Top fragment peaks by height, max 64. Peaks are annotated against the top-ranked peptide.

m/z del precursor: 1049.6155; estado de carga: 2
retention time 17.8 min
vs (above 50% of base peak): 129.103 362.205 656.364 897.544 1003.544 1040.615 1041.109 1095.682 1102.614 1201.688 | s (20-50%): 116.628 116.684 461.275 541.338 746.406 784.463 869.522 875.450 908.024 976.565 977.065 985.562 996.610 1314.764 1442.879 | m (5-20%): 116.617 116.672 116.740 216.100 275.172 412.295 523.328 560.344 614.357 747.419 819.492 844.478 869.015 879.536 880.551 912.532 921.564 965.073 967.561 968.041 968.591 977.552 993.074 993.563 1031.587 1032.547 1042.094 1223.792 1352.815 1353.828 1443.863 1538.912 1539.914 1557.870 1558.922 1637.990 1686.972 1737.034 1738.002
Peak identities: 129.103 -> y1-H2O, 216.100 -> internal SQ, 275.172 -> y2, 362.205 -> y3, 412.295 -> b4, 461.275 -> y4, 523.328 -> b5-H2O, 541.338 -> b5, 560.344 -> y5, 656.364 -> b6, 746.406 -> y7, 784.463 -> b7, 819.492 -> b15++, 869.015 -> b16++, 869.522 -> b16++ isotope, 875.450 -> y8, 879.536 -> b8-H2O, 897.544 -> b8, 908.024 -> y16++, 912.532 -> b17++, 967.561 -> b18-H2O++, 968.041 -> b18-NH3++, 976.565 -> b18++, 977.065 -> b18++ isotope, 993.074 -> y18++, 996.610 -> b9, 1003.544 -> y9, 1040.615 -> parent-H2O++, 1041.109 -> parent-NH3++, 1095.682 -> b10, 1102.614 -> y10, 1201.688 -> y11, 1223.792 -> b11, 1314.764 -> y12, 1352.815 -> b12, 1353.828 -> b12 isotope, 1442.879 -> y13, 1557.870 -> y14, 1737.034 -> b16
Peptide matches:
- IGIKEDKIVVKEGEVVSQK (prob. 0.99)
Molecular formula: C93H164N24O30; Monoisotopic mass: 2097.2045 Da; Share of listed intensity explained: 77%; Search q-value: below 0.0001; Protein match: Large ribosomal subunit protein uL10 (rpl10, Q6M0L1); Protein positions: 159-177; Species: Methanococcus maripaludis; Precursor neutral mass: 2097.216 Da; Residues the ladder does not order: G2-I3, G13-E14

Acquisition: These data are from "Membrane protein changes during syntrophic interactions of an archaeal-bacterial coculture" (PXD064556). Organisms in this study: Nitratidesulfovibrio vulgaris str. Hildenborough and Methanococcus maripaludis S2. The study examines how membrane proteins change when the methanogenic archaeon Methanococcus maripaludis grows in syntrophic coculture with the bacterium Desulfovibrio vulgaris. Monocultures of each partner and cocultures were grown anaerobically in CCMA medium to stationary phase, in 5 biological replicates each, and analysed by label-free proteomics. Experimental condition: material: whole cells; medium: CCMA medium, anaerobic, 37 °C; time: stationary phase. The proteins were cleaved with trypsin. Instrument used: Orbitrap Exploris 480. Fragmentation used: HCD.